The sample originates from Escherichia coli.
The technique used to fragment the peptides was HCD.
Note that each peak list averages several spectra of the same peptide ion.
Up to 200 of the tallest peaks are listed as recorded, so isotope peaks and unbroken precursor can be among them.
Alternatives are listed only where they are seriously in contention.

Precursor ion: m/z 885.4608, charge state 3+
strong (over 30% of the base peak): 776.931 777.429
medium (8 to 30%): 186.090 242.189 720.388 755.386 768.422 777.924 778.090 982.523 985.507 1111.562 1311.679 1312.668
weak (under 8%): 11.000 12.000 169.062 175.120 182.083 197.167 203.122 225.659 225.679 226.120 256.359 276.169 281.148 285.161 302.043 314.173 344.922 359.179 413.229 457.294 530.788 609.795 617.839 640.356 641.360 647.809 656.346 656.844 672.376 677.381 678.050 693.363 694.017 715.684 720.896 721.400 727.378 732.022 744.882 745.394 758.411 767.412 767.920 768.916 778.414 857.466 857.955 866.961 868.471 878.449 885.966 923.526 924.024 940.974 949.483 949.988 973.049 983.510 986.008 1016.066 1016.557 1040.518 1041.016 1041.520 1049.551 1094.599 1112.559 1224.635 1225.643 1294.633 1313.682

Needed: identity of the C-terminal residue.
Arginine (R).

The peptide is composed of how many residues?
Length: 23 residues.

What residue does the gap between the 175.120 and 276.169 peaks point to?
A difference of 101.049 is observed; it matches threonine (T), residue mass 101.048.

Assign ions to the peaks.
{"175.120": "y1", "276.169": "y2", "413.229": "y3", "640.356": "y5", "755.386": "y6", "868.471": "y7", "982.523": "y8", "1111.562": "y9", "1224.635": "y10", "1311.679": "y11", "656.346": "y11++", "720.388": "y12++", "776.931": "y13++", "186.090": "b2", "672.376": "b12++", "1294.633": "y11-NH3", "767.920": "y13-H2O++", "768.422": "y13-NH3++", "169.062": "b2-NH3", "242.189": "internal-IK", "285.161": "internal-ANV", "641.360": "y5 M+1", "656.844": "y11++ M+1", "720.896": "y12++ M+1", "721.400": "y12++ M+2", "768.916": "y13-NH3++ M+1", "777.429": "y13++ M+1", "777.924": "y13++ M+2", "778.414": "y13++ M+3", "983.510": "y8 M+1", "1112.559": "y9 M+1", "1225.643": "y10 M+1", "1312.668": "y11 M+1", "1313.682": "y11 M+2"}

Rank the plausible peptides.
NAM[Oxidation]SIANVERIKSIENLDNLHTR (99%)

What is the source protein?
Tellurite methyltransferase (tehB, P25397), residues 61 to 83.